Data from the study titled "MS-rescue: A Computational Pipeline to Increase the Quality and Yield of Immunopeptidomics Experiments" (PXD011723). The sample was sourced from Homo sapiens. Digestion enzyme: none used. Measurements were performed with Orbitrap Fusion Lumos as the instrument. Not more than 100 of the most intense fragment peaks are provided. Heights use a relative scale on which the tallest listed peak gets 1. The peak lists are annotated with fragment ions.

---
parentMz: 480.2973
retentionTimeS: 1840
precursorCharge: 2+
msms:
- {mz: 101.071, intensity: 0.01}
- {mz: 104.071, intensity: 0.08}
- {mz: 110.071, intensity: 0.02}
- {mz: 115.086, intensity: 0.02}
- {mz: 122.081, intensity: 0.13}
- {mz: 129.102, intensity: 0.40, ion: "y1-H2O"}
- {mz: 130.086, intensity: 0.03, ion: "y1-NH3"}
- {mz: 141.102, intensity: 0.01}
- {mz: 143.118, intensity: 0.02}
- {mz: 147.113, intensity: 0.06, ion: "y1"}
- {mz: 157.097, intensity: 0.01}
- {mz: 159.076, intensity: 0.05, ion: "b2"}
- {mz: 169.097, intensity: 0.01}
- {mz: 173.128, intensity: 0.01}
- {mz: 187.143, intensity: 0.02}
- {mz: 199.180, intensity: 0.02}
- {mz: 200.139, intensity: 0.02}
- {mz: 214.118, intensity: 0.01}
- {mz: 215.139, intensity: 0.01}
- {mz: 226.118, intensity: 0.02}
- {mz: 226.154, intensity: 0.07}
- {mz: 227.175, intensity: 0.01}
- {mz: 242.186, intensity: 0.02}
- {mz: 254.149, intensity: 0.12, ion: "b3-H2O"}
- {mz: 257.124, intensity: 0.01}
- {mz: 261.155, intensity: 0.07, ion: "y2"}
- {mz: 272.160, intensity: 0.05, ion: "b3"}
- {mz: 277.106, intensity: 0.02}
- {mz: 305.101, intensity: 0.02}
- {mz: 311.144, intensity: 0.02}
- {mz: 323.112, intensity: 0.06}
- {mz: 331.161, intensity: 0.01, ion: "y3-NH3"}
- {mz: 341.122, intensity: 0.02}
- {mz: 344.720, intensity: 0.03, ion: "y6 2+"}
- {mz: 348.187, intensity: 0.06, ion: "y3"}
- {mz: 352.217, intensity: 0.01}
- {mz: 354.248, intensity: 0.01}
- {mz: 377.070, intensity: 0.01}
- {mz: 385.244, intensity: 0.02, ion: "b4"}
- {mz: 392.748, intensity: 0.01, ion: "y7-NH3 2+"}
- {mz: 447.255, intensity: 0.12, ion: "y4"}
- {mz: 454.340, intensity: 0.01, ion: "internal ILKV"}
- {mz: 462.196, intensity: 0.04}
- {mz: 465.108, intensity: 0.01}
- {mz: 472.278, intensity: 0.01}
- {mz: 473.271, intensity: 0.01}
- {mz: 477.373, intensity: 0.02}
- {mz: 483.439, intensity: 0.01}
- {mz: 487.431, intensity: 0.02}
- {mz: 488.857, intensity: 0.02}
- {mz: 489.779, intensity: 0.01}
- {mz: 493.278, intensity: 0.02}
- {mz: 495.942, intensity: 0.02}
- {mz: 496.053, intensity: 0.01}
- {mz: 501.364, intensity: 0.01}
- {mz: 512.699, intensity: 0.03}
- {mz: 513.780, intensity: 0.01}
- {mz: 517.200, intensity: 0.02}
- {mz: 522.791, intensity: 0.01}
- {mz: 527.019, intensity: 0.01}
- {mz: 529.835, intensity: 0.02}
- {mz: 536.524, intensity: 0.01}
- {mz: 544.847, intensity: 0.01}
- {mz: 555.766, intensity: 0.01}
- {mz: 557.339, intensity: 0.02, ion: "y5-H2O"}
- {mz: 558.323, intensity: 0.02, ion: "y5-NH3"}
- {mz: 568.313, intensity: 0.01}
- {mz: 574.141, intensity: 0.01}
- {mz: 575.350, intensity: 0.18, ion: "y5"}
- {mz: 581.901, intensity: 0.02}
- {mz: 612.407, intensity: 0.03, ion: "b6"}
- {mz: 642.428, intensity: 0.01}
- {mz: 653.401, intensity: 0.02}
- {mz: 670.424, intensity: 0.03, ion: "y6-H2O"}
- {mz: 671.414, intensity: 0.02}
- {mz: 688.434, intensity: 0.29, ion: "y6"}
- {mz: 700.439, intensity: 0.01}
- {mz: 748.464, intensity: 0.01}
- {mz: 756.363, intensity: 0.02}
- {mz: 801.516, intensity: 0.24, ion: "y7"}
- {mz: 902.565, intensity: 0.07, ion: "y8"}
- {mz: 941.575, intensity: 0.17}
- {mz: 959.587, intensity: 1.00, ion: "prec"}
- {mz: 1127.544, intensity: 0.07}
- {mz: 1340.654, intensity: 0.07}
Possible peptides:
1. GTILKVSNK (0.99)
Calculated monoisotopic mass: 958.5811 Da; Cleavages seen: 8 of 8; Protein: Histone acetyltransferase KAT6A (KAT6A, Q92794); Protein's organism: Homo sapiens